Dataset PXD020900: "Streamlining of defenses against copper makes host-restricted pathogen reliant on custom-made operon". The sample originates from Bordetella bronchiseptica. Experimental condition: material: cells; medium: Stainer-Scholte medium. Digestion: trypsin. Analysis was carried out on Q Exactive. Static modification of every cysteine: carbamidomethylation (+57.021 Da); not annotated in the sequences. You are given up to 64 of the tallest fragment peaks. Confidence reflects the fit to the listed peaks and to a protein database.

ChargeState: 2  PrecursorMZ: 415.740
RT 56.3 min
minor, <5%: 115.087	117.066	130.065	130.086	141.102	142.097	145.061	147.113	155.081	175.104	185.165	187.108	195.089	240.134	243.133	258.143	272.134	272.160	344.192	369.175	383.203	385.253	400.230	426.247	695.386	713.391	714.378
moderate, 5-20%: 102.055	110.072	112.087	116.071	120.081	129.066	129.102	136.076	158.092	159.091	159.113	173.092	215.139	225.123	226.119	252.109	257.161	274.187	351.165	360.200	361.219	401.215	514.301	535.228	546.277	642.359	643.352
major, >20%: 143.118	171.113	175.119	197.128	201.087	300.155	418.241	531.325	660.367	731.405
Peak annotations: 175.119 = y1, 274.187 = y2, 361.219 = y3, 418.241 = y4, 531.325 = y5, 660.367 = y6, 731.405 = y7, 171.113 = b2, 300.155 = b3, 158.092 = y1-17, 257.161 = y2-17, 344.192 = y3-17, 400.230 = y4-18, 401.215 = y4-17, 514.301 = y5-17, 642.359 = y6-18, 713.391 = y7-18, 714.378 = y7-17, 143.118 = a2, 272.160 = a3, 117.066 = internal GS-28, 145.061 = internal GS, 159.113 = internal SV-28, 173.092 = internal AE-28, 187.108 = internal SV, 201.087 = internal AE, 215.139 = internal EI-28, 225.123 = internal EI-18, 240.134 = internal IGS-18, 243.133 = internal EI, 258.143 = internal IGS, 102.055 = Imm-E, 112.087 = Imm-R-17
Rank 1: VAEIGSVR
Match probability: 99%
PTMs: none
Molecular formula: C35H63N11O12
Share of listed intensity explained: 82%
Bonds covered: 7 of 7
From protein: Anthranilate synthase component 1 (trpE, A0ABR4RLE2)
Residues: 361-368
Protein's organism: Bordetella bronchiseptica
Order not fixed by the main ion series: none